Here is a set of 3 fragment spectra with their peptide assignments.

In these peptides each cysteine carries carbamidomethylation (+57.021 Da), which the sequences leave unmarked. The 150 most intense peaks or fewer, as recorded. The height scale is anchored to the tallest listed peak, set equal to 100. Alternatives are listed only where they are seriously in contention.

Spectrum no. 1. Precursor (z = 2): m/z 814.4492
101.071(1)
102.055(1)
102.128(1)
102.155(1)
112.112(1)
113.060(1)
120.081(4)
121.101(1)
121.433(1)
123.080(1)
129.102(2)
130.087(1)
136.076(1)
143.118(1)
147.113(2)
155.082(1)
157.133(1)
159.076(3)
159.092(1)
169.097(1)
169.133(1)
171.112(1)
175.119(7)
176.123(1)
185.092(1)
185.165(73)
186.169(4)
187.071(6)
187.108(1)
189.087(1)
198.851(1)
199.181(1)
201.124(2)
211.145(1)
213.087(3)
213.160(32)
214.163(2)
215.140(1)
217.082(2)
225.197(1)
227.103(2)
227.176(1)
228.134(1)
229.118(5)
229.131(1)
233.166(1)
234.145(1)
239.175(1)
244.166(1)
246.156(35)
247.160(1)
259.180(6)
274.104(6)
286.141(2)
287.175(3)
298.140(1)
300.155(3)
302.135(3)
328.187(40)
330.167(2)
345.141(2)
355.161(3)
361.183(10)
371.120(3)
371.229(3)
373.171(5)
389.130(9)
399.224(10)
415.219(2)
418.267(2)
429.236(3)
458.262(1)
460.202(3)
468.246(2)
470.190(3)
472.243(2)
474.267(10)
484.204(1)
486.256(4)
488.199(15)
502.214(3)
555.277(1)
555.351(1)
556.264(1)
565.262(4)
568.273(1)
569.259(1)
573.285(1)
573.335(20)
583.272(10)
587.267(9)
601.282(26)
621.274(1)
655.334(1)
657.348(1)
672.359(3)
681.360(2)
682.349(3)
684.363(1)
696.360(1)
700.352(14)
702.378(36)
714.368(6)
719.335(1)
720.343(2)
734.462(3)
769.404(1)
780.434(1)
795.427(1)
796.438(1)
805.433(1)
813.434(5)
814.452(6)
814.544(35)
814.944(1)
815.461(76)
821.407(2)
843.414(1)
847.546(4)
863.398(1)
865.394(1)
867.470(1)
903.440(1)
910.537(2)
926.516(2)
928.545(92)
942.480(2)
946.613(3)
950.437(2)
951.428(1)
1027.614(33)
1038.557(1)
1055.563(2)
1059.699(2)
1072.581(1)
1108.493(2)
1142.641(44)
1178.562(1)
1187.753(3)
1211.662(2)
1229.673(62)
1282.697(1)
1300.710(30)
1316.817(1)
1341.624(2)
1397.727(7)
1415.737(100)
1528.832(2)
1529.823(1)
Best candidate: VIDASDVILEVLDAR
ID confidence: confident, 99%
Chemical formula: C71H122N18O25
Precursor neutral mass: 1626.884 Da
Order taken from the database: none
Explained peaks:
175.12 → y1
246.16 → y2
361.18 → y3
474.27 → y4
573.34 → y5
702.38 → y6
928.55 → y8
1027.61 → y9
1142.64 → y10
1229.67 → y11
1300.71 → y12
1415.74 → y13
1528.83 → y14
213.16 → b2
328.19 → b3
399.22 → b4
486.26 → b5
601.28 → b6
700.35 → b7
926.52 → b9
1055.56 → b10
229.13 → y2-NH3
684.36 → y6-H2O
910.54 → y8-H2O
1211.66 → y11-H2O
1282.70 → y12-H2O
1397.73 → y13-H2O
468.25 → b5-H2O
583.27 → b6-H2O
795.43 → b8-H2O
185.17 → a2
371.23 → a4
458.26 → a5
573.29 → a6
672.36 → a7
814.45 → parent^2+
159.08 → int(AS)
187.07 → int(DA)
199.18 → int(IL-CO)
201.12 → int(ID-CO)
227.18 → int(IL)
229.12 → int(ID)
274.10 → int(DAS)
300.16 → int(IDA)
302.14 → int(SDV)
373.17 → int(ASDV)
389.13 → int(DASD)
415.22 → int(SDVI)
102.06 → imm(E)
176.12 → y1 isotope
186.17 → a2 isotope
214.16 → b2 isotope
247.16 → y2 isotope
1529.82 → y14 isotope

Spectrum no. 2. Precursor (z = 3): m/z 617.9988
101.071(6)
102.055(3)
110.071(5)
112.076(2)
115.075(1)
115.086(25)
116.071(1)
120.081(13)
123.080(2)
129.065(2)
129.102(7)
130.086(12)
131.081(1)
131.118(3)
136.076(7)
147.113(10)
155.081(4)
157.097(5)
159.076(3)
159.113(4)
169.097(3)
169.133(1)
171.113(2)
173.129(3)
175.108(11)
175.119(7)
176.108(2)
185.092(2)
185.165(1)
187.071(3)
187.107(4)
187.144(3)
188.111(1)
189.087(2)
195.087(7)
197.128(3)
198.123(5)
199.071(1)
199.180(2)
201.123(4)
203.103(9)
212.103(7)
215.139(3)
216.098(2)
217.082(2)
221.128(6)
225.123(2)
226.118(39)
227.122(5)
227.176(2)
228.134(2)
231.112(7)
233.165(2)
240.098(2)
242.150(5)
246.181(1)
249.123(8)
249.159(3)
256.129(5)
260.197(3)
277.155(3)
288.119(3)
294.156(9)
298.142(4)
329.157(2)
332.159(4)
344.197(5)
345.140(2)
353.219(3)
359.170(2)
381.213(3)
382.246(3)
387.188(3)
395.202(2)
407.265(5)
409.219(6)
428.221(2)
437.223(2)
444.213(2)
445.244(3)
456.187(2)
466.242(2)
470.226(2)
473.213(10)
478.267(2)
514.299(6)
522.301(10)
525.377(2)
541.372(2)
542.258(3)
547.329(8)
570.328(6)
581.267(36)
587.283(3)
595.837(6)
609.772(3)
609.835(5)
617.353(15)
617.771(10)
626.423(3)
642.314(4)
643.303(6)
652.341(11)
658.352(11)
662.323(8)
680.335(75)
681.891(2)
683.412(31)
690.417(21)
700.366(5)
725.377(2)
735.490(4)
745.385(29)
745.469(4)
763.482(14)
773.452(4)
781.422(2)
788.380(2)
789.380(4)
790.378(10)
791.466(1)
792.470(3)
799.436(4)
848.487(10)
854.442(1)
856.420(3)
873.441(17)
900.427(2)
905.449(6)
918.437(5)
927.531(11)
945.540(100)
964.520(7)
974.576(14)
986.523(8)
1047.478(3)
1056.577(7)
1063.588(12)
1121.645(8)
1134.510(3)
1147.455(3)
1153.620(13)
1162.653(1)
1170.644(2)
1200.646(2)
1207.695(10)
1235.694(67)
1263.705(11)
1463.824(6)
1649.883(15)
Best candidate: TTGETVTVVGDHNPALLK
ID confidence: probable, 90%
Chemical formula: C80H134N22O28
Precursor neutral mass: 1850.975 Da
Order taken from the database: G3-E4, G10-D11, H12-N13, P14-A15
Explained peaks:
147.11 → y1
260.20 → y2
187.14 → y3^2+
541.37 → y5
792.47 → y7
964.52 → y9
1063.59 → y10
1162.65 → y11
1263.71 → y12
681.89 → y13^2+
1463.82 → y14
1649.88 → y16
203.10 → b2
129.10 → y1-H2O
130.09 → y1-NH3
445.24 → y8-H2O^2+
185.09 → b2-H2O
788.38 → b16-NH3^2+
175.11 → a2
102.06 → imm(E)
110.07 → imm(H)

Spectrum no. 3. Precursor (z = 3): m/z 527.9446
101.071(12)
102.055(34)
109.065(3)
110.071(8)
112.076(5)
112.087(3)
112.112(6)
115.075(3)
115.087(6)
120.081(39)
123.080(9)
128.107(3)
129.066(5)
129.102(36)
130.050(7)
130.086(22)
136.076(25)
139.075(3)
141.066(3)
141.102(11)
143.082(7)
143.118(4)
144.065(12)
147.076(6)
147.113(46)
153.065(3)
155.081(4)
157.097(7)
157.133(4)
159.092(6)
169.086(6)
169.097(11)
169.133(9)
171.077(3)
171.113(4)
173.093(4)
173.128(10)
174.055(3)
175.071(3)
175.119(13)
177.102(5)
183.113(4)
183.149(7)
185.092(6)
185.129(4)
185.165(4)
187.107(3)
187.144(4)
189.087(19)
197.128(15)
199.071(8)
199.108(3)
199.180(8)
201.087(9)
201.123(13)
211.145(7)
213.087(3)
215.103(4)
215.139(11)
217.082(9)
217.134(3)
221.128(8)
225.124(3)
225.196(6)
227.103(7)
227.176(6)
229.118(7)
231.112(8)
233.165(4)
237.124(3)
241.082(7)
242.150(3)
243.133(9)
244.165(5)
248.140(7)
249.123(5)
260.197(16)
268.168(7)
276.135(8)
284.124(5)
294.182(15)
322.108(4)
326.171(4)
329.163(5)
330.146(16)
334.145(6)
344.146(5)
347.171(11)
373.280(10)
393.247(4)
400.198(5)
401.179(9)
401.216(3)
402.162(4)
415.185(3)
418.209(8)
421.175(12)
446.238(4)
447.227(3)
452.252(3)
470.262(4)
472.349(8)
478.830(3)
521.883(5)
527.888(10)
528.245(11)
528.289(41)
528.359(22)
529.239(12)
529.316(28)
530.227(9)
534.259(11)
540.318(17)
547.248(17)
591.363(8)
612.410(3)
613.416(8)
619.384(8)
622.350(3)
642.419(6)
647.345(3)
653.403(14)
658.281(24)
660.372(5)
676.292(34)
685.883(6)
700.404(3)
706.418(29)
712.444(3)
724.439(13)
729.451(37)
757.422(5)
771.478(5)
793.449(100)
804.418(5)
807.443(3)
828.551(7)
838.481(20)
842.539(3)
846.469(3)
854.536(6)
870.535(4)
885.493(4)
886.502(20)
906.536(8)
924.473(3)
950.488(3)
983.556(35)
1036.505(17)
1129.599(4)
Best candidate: QFAAEEISSM[+15.9949]VLIK
ID confidence: confident, 99%
Chemical formula: C70H116N16O23S
Precursor neutral mass: 1580.812 Da
Order taken from the database: Q1-F2
Explained peaks:
147.11 → y1
260.20 → y2
373.28 → y3
187.14 → y3^2+
472.35 → y4
619.38 → y5
706.42 → y6
793.45 → y7
906.54 → y8
276.14 → b2
347.17 → b3
418.21 → b4
547.25 → b5
676.29 → b6
129.10 → y1-H2O
130.09 → y1-NH3
642.42 → y6-CH4SO
729.45 → y7-CH4SO
842.54 → y8-CH4SO
329.16 → b3-H2O
330.15 → b3-NH3
400.20 → b4-H2O
401.18 → b4-NH3
530.23 → b5-NH3
658.28 → b6-H2O
101.07 → a1
248.14 → a2
322.11 → int(SSM[+15.9949])
334.15 → int(SM[+15.9949]V)
421.18 → int(SSM[+15.9949]V)
447.23 → int(SM[+15.9949]VL)
102.06 → imm(E)
120.08 → imm(F)

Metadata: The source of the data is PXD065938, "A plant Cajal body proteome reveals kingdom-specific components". Biological source: Nicotiana benthamiana. Cleavage enzyme: trypsin. These are deconvoluted peaks, so an ion of higher charge, the precursor included, can appear at its 1+ m/z.